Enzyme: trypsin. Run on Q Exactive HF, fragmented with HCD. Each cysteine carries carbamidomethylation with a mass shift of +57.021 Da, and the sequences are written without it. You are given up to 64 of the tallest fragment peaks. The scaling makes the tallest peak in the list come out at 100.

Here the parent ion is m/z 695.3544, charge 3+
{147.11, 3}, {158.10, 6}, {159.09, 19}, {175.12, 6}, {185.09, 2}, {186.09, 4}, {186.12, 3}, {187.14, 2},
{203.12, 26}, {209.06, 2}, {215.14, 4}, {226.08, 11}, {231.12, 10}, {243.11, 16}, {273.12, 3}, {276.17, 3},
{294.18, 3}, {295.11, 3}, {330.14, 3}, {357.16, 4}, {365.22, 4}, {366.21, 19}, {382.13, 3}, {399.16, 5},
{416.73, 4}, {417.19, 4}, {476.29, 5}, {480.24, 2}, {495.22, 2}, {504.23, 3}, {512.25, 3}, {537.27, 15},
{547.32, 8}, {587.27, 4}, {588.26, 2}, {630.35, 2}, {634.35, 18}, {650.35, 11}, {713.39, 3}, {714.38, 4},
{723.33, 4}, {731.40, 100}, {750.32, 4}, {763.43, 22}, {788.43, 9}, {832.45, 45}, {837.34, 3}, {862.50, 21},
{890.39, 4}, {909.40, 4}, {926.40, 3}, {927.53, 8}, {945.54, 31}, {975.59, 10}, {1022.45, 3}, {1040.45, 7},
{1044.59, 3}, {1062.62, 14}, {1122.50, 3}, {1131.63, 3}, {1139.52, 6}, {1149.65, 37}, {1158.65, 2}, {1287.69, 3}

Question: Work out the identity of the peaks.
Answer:
- 175.12: y1
- 276.17: y2
- 476.29: y4
- 547.32: y5
- 634.35: y6
- 731.40: y7
- 366.21: y7(2+)
- 832.45: y8
- 416.73: y8(2+)
- 945.54: y9
- 1044.59: y10
- 1158.65: y11
- 231.12: b2
- 417.19: b3
- 504.23: b4
- 926.40: b8
- 1040.45: b9
- 1139.52: b10
- 713.39: y7-H2O
- 714.38: y7-NH3
- 927.53: y9-H2O
- 650.35: y13-NH3(2+)
- 587.27: b5-H2O
- 750.32: b6-H2O
- 1022.45: b9-H2O
- 1122.50: b10-NH3
- 203.12: a2
- 185.09: int. PS
- 186.09: int. AN
- 187.14: int. LT-CO
- 215.14: int. LT
- 273.12: int. SAN
- 159.09: Imm-W

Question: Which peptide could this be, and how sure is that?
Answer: MVWSTYSANVLTPSATVTR (99%)